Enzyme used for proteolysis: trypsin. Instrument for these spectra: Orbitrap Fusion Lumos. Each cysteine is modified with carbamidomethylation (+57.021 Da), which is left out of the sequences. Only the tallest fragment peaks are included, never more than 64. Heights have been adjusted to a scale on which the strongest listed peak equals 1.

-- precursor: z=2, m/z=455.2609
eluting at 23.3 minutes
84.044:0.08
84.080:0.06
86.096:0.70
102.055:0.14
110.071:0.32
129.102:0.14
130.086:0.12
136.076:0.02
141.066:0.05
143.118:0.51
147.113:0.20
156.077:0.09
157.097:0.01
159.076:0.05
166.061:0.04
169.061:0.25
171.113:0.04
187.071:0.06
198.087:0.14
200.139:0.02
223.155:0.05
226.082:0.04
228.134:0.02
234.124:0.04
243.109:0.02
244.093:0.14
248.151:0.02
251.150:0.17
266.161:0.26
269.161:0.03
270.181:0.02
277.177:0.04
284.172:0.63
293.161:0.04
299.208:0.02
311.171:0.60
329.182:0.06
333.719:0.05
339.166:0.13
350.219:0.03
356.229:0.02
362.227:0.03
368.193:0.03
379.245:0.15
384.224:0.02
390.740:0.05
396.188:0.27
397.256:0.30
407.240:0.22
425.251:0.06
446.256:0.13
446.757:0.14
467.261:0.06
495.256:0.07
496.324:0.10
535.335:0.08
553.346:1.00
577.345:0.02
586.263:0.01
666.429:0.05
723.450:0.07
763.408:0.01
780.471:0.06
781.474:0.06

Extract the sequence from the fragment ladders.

In neutral form, the 2+ precursor at m/z 455.2609 has a mass of 908.507 Da.

y ladder (C-terminus first), start = water + proton (19.018):
y1 147.113: +128.095 = K
y2 284.172: +137.059 = H
y3 397.256: +113.084 = L/I
y4 496.324: +99.068 = V
y5 553.346: +57.022 = G
y6 666.429: +113.083 = L/I
y7 723.450: +57.021 = G
y8 780.471: +57.021 = G
Last y -> MH+ (whole peptide): 129.04 = E

Start at 1.007 (a proton) and follow the b series from the N-terminus:
b? 187.071: +186.064 = maybe W, or A + D, or E + G; order not shown
b? 244.093: +57.022 = G
b? 763.408: +519.315 = a gap that this step does not resolve
The whole peptide (MH+ - H2O) lies 128.10 above the last b ion, matching K

Calculated mass 908.508 Da; matched peptide EGGIGVIHK. The ladders do not distinguish L from I.

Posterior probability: 0.99
Labelled peaks:
147.113 → y1
284.172 → y2
397.256 → y3
496.324 → y4
553.346 → y5
277.177 → y5^2
666.429 → y6
333.719 → y6^2
723.450 → y7
362.227 → y7^2
780.471 → y8
390.740 → y8^2
187.071 → b2
244.093 → b3
763.408 → b8
129.102 → y1-H2O
130.086 → y1-NH3
266.161 → y2-H2O
379.245 → y3-H2O
169.061 → b2-H2O
226.082 → b3-H2O
339.166 → b4-H2O
396.188 → b5-H2O
495.256 → b6-H2O
102.055 → a1
159.076 → a2
446.256 → precursor-H2O^2
143.118 → internal GI-CO
157.097 → internal GV
171.113 → internal GI
223.155 → internal IH-CO
228.134 → internal GGI
251.150 → internal IH
270.181 → internal IGV
350.219 → internal VIH
407.240 → internal GVIH
84.044 → imm. E-H2O
84.080 → imm. K-NH3
86.096 → imm. L/I
110.071 → imm. H
446.757 → precursor-H2O^2 13C